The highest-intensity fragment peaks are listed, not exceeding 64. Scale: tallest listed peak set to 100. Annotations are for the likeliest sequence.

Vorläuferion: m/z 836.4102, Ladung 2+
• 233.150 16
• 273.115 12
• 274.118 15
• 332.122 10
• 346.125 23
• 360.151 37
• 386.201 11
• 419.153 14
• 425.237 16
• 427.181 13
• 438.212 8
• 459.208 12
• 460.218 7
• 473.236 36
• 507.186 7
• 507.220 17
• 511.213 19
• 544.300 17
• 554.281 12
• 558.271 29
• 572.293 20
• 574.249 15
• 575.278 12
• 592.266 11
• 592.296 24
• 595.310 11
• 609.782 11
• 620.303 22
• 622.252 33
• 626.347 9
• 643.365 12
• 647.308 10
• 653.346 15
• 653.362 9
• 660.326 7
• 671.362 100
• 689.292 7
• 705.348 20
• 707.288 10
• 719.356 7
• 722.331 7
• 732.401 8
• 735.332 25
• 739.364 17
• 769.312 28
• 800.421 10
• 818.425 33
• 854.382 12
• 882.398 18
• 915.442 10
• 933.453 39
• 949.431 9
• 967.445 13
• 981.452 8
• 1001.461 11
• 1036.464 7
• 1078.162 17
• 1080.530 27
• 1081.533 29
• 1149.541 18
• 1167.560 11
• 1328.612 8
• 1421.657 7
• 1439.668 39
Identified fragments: 233.150 y2+, 346.125 int. SEE, 360.151 int. SSGQ, 386.201 int. SGQI, 425.237 b4-H2O+, 459.208 int. LSEE, 544.300 a5+, 554.281 b5-H2O+, 572.293 b5+, 592.296 y6+, 643.365 a6+, 653.346 b6-H2O+, 671.362 b6+, 722.331 y7-NH3+, 739.364 y7+, 800.421 b7-H2O+, 818.425 b7+, 854.382 y8+, 915.442 b8-H2O+, 933.453 b8+, 1001.461 y9+, 1080.530 b9+, 1081.533 b9+ isotope, 1149.541 b10-H2O+, 1167.560 b10+, 1421.657 b13-H2O+, 1439.668 b13+
Putative peptide: LLSEEVFDFSSGQIT, 0.99
Molecular formula: C75H114N16O27
Error: +1.1 ppm
Explained intensity: 53%
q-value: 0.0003
Residues the ladder does not order: L1-E5, S11-Q13, I14-T15

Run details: Taxonomy: Homo sapiens. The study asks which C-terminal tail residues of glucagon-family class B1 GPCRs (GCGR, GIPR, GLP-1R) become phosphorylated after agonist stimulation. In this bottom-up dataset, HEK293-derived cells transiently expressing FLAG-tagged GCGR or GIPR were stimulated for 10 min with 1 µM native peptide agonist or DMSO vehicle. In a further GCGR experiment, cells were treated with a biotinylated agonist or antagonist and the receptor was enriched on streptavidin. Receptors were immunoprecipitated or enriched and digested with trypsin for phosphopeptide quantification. Peptides were produced with trypsin as the protease.